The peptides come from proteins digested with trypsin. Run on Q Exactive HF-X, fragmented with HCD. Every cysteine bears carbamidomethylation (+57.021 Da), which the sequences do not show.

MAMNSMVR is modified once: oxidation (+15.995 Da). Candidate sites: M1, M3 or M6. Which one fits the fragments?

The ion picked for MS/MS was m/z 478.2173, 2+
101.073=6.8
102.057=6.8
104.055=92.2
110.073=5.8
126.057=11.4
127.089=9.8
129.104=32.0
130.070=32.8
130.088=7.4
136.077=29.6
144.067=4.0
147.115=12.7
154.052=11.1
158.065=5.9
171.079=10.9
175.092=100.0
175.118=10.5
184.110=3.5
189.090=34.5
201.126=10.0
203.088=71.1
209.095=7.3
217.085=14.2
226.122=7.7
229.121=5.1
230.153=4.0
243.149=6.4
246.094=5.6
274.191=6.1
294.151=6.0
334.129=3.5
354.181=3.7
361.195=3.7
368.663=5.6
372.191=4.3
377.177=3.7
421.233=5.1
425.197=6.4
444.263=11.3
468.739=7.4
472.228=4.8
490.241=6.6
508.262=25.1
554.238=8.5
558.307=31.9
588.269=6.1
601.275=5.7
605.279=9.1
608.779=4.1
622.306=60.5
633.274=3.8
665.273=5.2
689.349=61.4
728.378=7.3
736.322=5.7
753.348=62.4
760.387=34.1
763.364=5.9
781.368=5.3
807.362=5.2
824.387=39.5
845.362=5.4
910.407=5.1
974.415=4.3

MAMNSM[Oxidation]VR, modified at M6. There is a fit between y3 at 421.233, y4 at 508.262 and y5 at 622.306 and M6, and none between y3 at 421.233, y4 at 508.262 and y5 at 622.306 and M3. The ions b2 at 203.088, y5 at 622.306 and y6 at 753.348 fit M6 and not M1.

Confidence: 99%
Matched peaks: 104.055 -> Imm-M, 175.092 -> a2, 203.088 -> b2, 246.094 -> internal MN, 274.191 -> y2, 334.129 -> b3, 368.663 -> y6-NH3++, 377.177 -> y6++, 421.233 -> y3, 444.263 -> y4-CH4SO, 508.262 -> y4, 558.307 -> y5-CH4SO, 605.279 -> y5-NH3, 622.306 -> y5, 689.349 -> y6-CH4SO, 736.322 -> y6-NH3, 753.348 -> y6, 760.387 -> y7-CH4SO, 807.362 -> y7-NH3, 824.387 -> y7
Another precursor seems to contribute: SENKEYQEMM[Oxidation]K (3+, m/z 478.21): 147.115 -> y1, 217.085 -> b2, 294.151 -> y2, 425.197 -> y3, 554.238 -> y4, 588.269 -> b5, 845.362 -> y6, 974.415 -> y7